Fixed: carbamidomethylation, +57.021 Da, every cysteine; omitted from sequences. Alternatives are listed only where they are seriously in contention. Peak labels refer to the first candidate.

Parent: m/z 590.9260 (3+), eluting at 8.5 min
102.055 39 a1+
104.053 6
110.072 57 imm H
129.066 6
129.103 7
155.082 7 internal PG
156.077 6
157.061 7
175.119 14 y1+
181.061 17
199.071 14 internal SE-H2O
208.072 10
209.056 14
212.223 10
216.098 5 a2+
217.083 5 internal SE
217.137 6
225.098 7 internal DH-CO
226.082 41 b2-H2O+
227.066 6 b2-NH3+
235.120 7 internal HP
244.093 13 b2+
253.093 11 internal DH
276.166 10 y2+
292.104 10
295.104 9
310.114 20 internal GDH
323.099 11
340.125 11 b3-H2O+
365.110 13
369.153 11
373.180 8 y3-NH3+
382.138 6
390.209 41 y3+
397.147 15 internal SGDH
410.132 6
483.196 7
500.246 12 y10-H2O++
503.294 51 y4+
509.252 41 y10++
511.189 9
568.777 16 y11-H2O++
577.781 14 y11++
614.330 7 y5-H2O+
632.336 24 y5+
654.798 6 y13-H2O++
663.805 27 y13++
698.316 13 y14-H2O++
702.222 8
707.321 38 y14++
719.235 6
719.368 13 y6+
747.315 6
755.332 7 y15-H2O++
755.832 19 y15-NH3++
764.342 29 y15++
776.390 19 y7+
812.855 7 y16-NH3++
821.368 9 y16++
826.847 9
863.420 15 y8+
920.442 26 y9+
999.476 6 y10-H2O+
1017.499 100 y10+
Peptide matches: {"ENNSGDHPGSGSELNTR": "99%"}
Monoisotopic mass: 1769.7565 Da; Mass error: -0.2 ppm; Bonds covered: 15 of 16; Residues the ladder does not order: G5-D6

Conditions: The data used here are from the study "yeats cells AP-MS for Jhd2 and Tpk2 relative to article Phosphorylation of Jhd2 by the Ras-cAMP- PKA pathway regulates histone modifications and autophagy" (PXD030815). The sample originates from Saccharomyces cerevisiae. Recorded for this sample: material: affinity-purified protein complexes from cell lysate; medium: YPD rich medium; time: grown to OD600 1.0; extract: anti-FLAG or IgG bead affinity purification, on-bead trypsin digest. Proteins were proteolysed with trypsin. Mass spectrometer: Q Exactive HF. Fragmentation method: HCD.